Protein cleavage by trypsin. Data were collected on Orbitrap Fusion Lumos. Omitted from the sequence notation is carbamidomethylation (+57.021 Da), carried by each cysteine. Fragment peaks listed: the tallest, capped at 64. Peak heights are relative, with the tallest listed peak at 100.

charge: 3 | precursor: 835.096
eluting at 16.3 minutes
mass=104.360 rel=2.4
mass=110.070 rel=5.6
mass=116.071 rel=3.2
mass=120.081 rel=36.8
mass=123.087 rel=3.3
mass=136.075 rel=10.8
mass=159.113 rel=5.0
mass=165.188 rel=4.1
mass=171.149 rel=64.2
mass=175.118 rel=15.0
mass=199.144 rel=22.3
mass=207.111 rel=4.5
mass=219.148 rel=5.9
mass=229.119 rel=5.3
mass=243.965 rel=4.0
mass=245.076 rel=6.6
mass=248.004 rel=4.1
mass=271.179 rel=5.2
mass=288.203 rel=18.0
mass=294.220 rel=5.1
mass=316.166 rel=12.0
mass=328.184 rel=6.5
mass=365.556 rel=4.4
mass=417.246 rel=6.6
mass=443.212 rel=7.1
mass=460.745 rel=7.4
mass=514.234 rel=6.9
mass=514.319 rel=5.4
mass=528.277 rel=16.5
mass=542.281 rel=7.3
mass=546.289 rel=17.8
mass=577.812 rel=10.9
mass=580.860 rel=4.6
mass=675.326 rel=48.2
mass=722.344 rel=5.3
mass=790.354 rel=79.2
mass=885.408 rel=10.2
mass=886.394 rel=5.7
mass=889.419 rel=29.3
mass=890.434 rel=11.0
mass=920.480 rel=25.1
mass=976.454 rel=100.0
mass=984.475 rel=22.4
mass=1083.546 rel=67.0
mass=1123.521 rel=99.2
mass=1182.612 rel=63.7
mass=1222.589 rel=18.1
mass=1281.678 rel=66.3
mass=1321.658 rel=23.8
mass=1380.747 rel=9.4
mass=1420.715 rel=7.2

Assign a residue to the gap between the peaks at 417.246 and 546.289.
The separation is 129.043, consistent with glutamate (E) at residue mass 129.043.

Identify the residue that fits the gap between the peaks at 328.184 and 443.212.
Observed 115.028, residue mass 115.027, matched to aspartate (D).

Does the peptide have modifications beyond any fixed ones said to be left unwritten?
No modifications to list.

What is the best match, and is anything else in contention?
VVEDLINHYVVVFSVDEEELR (firm)

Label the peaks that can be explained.
- y1, 175.118
- y2, 288.203
- y3, 417.246
- y4, 546.289
- y5, 675.326
- y6, 790.354
- y7, 889.419
- y8, 976.454
- y9, 1123.521
- y10, 1222.589
- y11, 1321.658
- y12, 1420.715
- b2, 199.144
- b3, 328.184
- b4, 443.212
- b8, 920.480
- b8++, 460.745
- b9, 1083.546
- b9++, 542.281
- b10, 1182.612
- b11, 1281.678
- b12, 1380.747
- y2-NH3, 271.179
- y4-H2O, 528.277
- a2, 171.149
- internal-VE, 229.119
- internal-ED, 245.076
- imm. H, 110.070
- imm. F, 120.081
- imm. Y, 136.075

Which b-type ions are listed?
b2, b3, b4, b8, b9, b10, b11 and b12.

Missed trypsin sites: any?
Missed cleavages: none.